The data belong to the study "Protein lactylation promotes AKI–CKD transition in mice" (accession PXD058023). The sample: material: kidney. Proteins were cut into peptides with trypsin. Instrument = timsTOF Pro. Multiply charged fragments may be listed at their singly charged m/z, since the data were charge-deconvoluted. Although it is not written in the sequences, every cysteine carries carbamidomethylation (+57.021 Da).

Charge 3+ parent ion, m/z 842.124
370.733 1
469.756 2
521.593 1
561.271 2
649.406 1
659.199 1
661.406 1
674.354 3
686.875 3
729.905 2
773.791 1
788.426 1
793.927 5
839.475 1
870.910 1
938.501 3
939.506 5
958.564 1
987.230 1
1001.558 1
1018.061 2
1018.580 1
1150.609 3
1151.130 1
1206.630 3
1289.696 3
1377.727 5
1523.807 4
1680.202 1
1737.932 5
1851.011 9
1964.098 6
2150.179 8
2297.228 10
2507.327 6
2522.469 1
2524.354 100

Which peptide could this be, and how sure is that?
#1 INFDALLK[+86.0368]FSHITPSTQQHLK | 90%

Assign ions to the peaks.
469.756 -> y8²⁺; 561.271 -> b5; 674.354 -> b6; 686.875 -> b11²⁺; 793.927 -> b13²⁺; 938.501 -> y8; 1001.558 -> b8; 1018.061 -> y17²⁺; 1289.696 -> y11; 1523.807 -> y13; 1737.932 -> y14; 1851.011 -> y15; 1964.098 -> y16; 2150.179 -> y18; 2297.228 -> y19; 2524.354 -> precursor

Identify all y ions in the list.
y8, y11, y13, y14, y15, y16, y17, y18 and y19.

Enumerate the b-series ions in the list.
b5, b6, b8, b11 and b13.

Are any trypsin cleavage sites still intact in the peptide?
Zero missed sites.